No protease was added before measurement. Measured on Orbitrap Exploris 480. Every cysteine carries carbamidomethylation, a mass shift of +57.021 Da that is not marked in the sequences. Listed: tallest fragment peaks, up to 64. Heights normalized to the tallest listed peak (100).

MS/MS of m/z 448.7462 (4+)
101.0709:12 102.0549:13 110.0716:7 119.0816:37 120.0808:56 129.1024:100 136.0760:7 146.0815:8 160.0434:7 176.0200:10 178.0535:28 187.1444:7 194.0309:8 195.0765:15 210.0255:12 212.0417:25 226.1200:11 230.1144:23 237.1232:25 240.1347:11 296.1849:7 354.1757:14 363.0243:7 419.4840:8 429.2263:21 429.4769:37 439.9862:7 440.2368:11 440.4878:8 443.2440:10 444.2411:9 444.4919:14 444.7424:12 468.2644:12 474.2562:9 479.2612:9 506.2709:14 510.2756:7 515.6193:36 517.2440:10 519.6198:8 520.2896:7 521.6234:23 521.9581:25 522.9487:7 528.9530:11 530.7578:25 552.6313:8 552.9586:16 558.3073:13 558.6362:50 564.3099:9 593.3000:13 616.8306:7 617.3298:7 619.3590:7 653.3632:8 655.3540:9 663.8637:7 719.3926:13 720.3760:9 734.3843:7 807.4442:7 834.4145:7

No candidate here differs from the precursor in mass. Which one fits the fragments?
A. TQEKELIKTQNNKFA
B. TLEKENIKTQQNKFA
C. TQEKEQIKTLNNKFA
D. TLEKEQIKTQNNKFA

C, namely TQEKEQIKTLNNKFA. Compare the matched b and y ions: 8 for A, 4 for B, 11 for C and 5 for D.

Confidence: very high
Labelled peaks: {"F immonium": 120.0808, "y2": 237.1232, "y13(3+) 13C": 521.9581, "y13(3+)": 521.6234, "b2": 230.1144, "b7(2+)": 429.2263, "prec-17(4+)": 444.4919, "y5": 593.3000, "E immonium": 102.0549, "Q immonium": 101.0709, "prec-17(4+) 13C": 444.7424, "y8(2+)": 468.2644, "y4(2+)": 240.1347, "prec-18(4+)": 444.2411, "y14(3+)": 564.3099, "y4": 479.2612, "y11(2+)": 653.3632, "y7": 807.4442}